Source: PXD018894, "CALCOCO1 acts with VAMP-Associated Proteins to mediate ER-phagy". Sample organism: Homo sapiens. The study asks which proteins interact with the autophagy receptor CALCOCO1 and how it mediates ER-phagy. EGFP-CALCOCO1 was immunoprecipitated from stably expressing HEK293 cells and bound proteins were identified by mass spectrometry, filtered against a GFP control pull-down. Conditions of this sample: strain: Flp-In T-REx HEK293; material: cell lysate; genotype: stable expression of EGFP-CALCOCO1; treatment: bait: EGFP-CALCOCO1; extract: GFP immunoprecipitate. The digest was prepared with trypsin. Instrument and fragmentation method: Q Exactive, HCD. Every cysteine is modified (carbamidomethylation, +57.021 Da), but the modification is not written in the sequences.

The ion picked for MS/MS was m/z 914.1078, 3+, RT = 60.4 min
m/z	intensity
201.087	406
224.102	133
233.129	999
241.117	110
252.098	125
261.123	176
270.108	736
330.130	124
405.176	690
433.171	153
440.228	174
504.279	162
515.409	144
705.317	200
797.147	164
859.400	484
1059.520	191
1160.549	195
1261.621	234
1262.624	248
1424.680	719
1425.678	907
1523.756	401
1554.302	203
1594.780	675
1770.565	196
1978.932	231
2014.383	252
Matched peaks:
504.279  y4
859.400  y6 +HW(diox)
1059.520  y8 +TV
1160.549  y9 +T
1261.621  y10 +T
1424.680  y11 +Y
1523.756  y12 +V
1594.780  y13 +A
270.108  b3 +DGP
433.171  b4 +Y
705.317  y5-NH3
252.098  b3-H2O
405.176  a4
201.087  internal AE
233.129  internal PY-CO
261.123  internal PY
330.130  internal AEE
1262.624  y10 13C
1425.678  y11 13C
Candidate: DGPYITAEEAVAVYTTTVHW(diox)LESR
Conf.: toss-up, 40%
Observed mass: 2739.302 Da